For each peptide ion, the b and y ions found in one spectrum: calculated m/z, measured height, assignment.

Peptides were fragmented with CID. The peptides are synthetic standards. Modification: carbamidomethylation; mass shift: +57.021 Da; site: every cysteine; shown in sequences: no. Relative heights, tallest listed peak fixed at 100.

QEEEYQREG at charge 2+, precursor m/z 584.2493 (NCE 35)
(258.108, 15) "b2"
(361.183, 100) "y3"
(387.151, 8) "b3"
(455.699, 15) "y7^2+"
(489.242, 92) "y4"
(516.194, 15) "b4"
(520.220, 15) "y8^2+"
(546.733, 85) "b8^2+"
(652.305, 100) "y5"
(781.348, 31) "y6"
(910.390, 38) "y7"

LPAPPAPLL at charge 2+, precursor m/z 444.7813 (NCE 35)
(132.102, 12) "y1"
(211.144, 4) "b2"
(245.186, 5) "y2"
(282.181, 3) "b3"
(342.239, 51) "y3"
(379.234, 28) "b4"
(413.276, 3) "y4"
(476.287, 2) "b5"
(510.329, 2) "y5"
(547.324, 56) "b6"
(607.381, 3) "y6"
(644.377, 6) "b7"
(757.461, 100) "b8"
(775.471, 2) "y8"

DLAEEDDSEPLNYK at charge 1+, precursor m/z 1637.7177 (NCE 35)
(558.241, 3) "b5"
(634.356, 100) "y5"
(673.268, 3) "b6"
(763.398, 5) "y6"
(788.294, 2) "b7"
(850.430, 49) "y7"
(875.326, 3) "b8"
(965.457, 36) "y8"
(1004.369, 10) "b9"
(1080.484, 16) "y9"
(1101.422, 2) "b10"
(1209.527, 16) "y10"
(1214.506, 3) "b11"
(1328.549, 4) "b12"
(1338.570, 9) "y11"
(1409.607, 15) "y12"
(1491.612, 17) "b13"
(1522.691, 60) "y13"

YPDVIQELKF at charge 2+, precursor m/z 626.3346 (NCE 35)
(261.123, 5) "b2"
(294.181, 16) "y2"
(376.150, 6) "b3"
(407.265, 13) "y3"
(438.763, 2) "y7^2+"
(475.219, 10) "b4"
(496.277, 3) "y8^2+"
(536.308, 11) "y4"
(543.795, 100) "b9^2+"
(544.803, 56) "y9^2+"
(588.303, 11) "b5"
(664.366, 10) "y5"
(716.361, 6) "b6"
(777.451, 14) "y6"
(845.404, 14) "b7"
(876.519, 5) "y7"
(958.488, 27) "b8"
(991.546, 16) "y8"
(1086.583, 24) "b9"
(1088.599, 5) "y9"

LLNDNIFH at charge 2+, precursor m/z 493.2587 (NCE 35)
(156.077, 2) "y1"
(227.175, 25) "b2"
(303.145, 7) "y2"
(341.218, 3) "b3"
(380.175, 6) "y6^2+"
(416.229, 4) "y3"
(436.717, 8) "y7^2+"
(456.245, 4) "b4"
(530.272, 6) "y4"
(645.299, 10) "y5"
(683.372, 2) "b6"
(759.342, 100) "y6"
(830.441, 1) "b7"
(872.426, 4) "y7"

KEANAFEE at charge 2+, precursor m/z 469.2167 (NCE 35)
(148.060, 26) "y1"
(258.145, 3) "b2"
(277.103, 29) "y2"
(329.182, 7) "b3"
(331.169, 2) "b6^2+"
(395.690, 16) "b7^2+"
(424.171, 23) "y3"
(443.225, 16) "b4"
(495.209, 8) "y4"
(514.262, 22) "b5"
(609.251, 4) "y5"
(661.330, 55) "b6"
(680.289, 4) "y6"
(790.373, 100) "b7"

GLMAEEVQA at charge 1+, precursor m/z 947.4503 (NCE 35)
(317.182, 1) "y3"
(373.190, 1) "b4"
(446.225, 2) "y4"
(502.233, 5) "b5"
(575.267, 2) "y5"
(631.276, 21) "b6"
(646.304, 2) "y6"
(730.344, 100) "b7"
(777.345, 4) "y7"
(858.403, 59) "b8"

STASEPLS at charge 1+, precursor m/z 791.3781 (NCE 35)
(316.187, 100) "y3"
(347.156, 2) "b4"
(445.229, 7) "y4"
(476.199, 33) "b5"
(532.261, 9) "y5"
(573.251, 3) "b6"
(603.298, 10) "y6"
(686.336, 58) "b7"

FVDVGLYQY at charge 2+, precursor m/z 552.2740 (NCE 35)
(182.081, 34) "y1"
(247.144, 2) "b2"
(310.140, 10) "y2"
(362.171, 6) "b3"
(461.239, 53) "b4"
(473.203, 81) "y3"
(518.261, 1) "b5"
(586.287, 1) "y4"
(631.345, 100) "b6"
(643.309, 11) "y5"
(742.377, 3) "y6"
(794.408, 14) "b7"
(857.404, 2) "y7"
(922.467, 51) "b8"

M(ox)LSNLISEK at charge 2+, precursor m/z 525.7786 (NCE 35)
(261.127, 24) "b2"
(276.155, 2) "y2"
(348.159, 6) "b3"
(363.187, 48) "y3"
(462.202, 4) "b4"
(476.271, 18) "y4"
(575.286, 10) "b5"
(589.356, 7) "y5"
(688.370, 15) "b6"
(703.398, 19) "y6"
(775.402, 1) "b7"
(790.430, 100) "y7"
(903.515, 7) "y8"
(904.444, 3) "b8"

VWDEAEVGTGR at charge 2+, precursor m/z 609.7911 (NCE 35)
(175.119, 1) "y1"
(232.140, 7) "y2"
(245.143, 2) "y5^2+"
(286.155, 37) "b2"
(333.188, 12) "y3"
(390.210, 72) "y4"
(401.182, 16) "b3"
(467.217, 2) "y9^2+"
(489.278, 41) "y5"
(530.225, 13) "b4"
(560.257, 17) "y10^2+"
(601.262, 20) "b5"
(618.321, 31) "y6"
(689.358, 30) "y7"
(730.304, 19) "b6"
(818.400, 25) "y8"
(829.373, 34) "b7"
(886.394, 8) "b8"
(933.427, 100) "y9"
(987.442, 6) "b9"
(1044.463, 3) "b10"
(1119.506, 2) "y10"